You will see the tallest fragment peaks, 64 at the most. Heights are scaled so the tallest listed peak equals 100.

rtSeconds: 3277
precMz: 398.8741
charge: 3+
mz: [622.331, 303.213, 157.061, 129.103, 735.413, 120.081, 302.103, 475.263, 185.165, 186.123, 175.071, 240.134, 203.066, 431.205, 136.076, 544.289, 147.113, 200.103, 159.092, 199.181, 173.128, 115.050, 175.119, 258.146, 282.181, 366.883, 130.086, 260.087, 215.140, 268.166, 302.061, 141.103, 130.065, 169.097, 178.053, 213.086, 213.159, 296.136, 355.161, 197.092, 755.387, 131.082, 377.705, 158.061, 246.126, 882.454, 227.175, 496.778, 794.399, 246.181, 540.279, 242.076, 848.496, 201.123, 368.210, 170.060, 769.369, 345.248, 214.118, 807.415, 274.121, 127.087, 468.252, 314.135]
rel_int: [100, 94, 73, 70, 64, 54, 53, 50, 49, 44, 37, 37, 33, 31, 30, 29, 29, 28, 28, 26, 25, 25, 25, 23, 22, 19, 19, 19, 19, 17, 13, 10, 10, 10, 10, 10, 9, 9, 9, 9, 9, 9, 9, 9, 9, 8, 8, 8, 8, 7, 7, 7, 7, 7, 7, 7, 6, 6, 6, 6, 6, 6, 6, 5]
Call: SDGSILFGDKR
Estimated probability: 0.99
PTMs: none; Formula: C51H83N15O18; Monoisotopic mass: 1193.6041 Da; Precursor mass error: -3.0 ppm; Intensity explained: 39%; Cleavages seen: 8 of 10; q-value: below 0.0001; Protein match: Sodium ABC transporter ATP-binding protein (BSQ49_01305, A0A3Q8CXX4); Species: Liquorilactobacillus hordei; Observed mass: 1193.600 Da
Labelled peaks: 622.331 y5, 303.213 y2, 735.413 y6, 120.081 F immonium, 475.263 y4, 175.071 a2, 240.134 internal GSI-H2O, 203.066 b2, 175.119 y1, 258.146 internal GSI, 260.087 b3, 496.778 y9 2+, 242.076 b3-H2O, 848.496 y7, 368.210 y6 2+

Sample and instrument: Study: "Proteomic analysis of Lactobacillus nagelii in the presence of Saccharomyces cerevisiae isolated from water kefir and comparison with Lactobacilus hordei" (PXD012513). Sample details: organism: Liquorilactobacillus hordei; strain: TMW 1.1822; material: whole culture cells; treatment: none (single culture); time: 10 hour; medium: water kefir medium. The proteins had been digested by trypsin. These are HCD spectra acquired on Q Exactive HF.